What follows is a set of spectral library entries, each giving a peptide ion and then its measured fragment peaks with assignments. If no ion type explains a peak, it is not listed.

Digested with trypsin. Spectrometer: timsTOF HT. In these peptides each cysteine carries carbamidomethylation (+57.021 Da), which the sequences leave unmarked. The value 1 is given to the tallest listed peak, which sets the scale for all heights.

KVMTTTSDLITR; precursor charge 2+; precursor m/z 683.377
1365.7457: 1.00 (parent)
1138.5752: 0.08 (y10)
1007.5367: 0.05 (y9)
906.4884: 0.04 (y8)
805.4463: 0.03 (y7)
674.8657: 0.03 (parent-NH3²⁺)
674.3721: 0.02 (parent-H2O²⁺)
502.3371: 0.02 (y4)
704.3904: 0.02 (y6)
1237.6437: 0.02 (y11)
Confidence: 99%